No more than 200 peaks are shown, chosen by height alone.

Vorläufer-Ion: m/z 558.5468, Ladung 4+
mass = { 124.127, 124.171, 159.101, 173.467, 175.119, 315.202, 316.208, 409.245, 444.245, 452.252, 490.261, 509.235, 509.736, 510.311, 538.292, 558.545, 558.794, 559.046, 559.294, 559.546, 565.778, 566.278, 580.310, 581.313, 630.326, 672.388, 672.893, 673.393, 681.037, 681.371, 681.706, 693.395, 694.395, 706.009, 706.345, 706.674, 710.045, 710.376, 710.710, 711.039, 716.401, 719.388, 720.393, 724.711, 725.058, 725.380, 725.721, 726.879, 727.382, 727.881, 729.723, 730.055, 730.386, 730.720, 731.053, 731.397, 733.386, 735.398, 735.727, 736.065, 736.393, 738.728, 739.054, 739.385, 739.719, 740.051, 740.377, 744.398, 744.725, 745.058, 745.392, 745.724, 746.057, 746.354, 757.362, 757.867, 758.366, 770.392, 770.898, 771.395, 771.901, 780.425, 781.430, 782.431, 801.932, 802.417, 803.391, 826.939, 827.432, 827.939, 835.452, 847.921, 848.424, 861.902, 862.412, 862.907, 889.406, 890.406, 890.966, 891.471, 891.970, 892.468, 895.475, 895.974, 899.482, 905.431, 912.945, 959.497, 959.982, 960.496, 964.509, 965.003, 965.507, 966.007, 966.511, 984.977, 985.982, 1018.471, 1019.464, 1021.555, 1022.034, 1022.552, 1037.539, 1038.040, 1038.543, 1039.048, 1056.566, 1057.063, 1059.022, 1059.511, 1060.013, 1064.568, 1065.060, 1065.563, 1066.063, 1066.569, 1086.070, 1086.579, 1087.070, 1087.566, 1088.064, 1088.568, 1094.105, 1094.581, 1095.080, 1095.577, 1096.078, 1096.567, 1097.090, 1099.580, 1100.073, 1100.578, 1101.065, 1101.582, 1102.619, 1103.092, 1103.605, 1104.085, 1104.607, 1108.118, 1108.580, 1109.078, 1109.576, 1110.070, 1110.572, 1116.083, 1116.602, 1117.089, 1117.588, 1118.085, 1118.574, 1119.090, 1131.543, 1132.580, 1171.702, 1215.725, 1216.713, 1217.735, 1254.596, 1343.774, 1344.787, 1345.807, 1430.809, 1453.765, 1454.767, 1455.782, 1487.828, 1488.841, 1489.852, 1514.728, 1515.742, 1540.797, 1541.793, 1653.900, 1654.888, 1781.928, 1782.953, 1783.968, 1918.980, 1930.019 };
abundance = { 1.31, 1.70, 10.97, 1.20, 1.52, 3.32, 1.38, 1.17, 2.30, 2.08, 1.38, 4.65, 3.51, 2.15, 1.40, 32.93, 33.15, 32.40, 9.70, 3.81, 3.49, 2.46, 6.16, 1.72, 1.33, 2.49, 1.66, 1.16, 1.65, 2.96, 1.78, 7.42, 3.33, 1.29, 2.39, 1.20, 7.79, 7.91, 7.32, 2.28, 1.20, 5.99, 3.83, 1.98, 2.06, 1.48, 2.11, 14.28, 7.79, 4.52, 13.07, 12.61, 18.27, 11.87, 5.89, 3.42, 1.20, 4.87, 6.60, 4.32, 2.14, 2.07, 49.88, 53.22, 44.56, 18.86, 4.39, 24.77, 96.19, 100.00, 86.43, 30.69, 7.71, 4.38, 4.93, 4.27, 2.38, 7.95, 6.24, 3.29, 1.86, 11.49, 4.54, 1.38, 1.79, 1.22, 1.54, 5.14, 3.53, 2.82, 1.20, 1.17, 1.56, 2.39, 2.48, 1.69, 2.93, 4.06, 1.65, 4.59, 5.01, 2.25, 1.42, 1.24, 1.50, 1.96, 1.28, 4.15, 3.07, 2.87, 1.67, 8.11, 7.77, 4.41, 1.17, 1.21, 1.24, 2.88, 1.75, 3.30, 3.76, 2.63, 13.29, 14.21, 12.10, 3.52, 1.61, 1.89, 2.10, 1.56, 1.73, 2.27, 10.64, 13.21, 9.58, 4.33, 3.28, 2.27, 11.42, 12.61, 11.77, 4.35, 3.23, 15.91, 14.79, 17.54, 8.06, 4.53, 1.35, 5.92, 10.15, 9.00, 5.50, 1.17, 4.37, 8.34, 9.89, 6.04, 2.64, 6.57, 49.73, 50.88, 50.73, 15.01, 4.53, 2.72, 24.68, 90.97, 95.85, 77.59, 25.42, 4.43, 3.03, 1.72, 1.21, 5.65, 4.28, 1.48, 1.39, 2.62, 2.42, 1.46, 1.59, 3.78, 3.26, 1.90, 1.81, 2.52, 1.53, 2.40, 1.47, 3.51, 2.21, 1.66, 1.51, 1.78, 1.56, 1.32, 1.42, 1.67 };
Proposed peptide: SSIFQISKPPLQSGDWERR [near certain]
Molecular formula: C99H155N29O30
Theoretical neutral mass: 2230.1495 Da
Precursor error: +3.9 ppm
Cleavages seen: 16 of 18
Taxon: Mus musculus
Neutral mass: 2230.158 Da
Order not shown by the fragments: K8-P10
Peak identities: 175.119 = y1 | 905.431 = y7 | 159.101 = z1 | 315.202 = z2 | 444.245 = z3 | 630.326 = z4 | 889.406 = z7 | 509.235 = z8++ | 565.778 = z9++ | 770.392 = z13++ | 826.939 = z14++ | 890.966 = z15++ | 964.509 = z16++ | 681.037 = z17+++ | 1064.568 = z18++ | 710.045 = z18+++ | 452.252 = c4 | 580.310 = c5 | 693.395 = c6 | 780.425 = c7 | 1215.725 = c11 | 1343.774 = c12 | 672.388 = c12++ | 1430.809 = c13 | 1487.828 = c14 | 801.932 = c15++ | 959.497 = c17++ | 1037.539 = c18++ | 316.208 = z2+H | 1018.471 = z8+H | 1453.765 = z12+H | 1540.797 = z13+H | 1781.928 = z15+H | 558.545 = parent++++ | 744.398 = parent+++ | 1116.083 = parent++ | 509.736 = z8++ iso1 | 558.794 = parent++++ iso1 | 559.046 = parent++++ iso2 | 559.294 = parent++++ iso3 | 566.278 = z9++ iso1 | 581.313 = c5 iso1 | 672.893 = c12++ iso1 | 673.393 = c12++ iso2 | 681.371 = z17+++ iso1 | 681.706 = z17+++ iso2 | 694.395 = c6 iso1 | 710.376 = z18+++ iso1 | 710.710 = z18+++ iso2 | 711.039 = z18+++ iso3 | 770.898 = z13++ iso1 | 771.395 = z13++ iso2 | 771.901 = z13++ iso3 | 781.430 = c7 iso1 | 782.431 = c7 iso2 | 1038.040 = c18++ iso1 | 1038.543 = c18++ iso2 | 1039.048 = c18++ iso3 | 1344.787 = c12 iso1 | 1454.767 = z12+H iso1 | 1455.782 = z12+H iso2 | 1488.841 = c14 iso1 | 1489.852 = c14 iso2 | 1541.793 = z13+H iso1

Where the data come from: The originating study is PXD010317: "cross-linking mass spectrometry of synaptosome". The sample was sourced from Mus musculus. Proteolytic enzyme: trypsin. Fragmentation was carried out by ETD, with LTQ Orbitrap Elite as the instrument.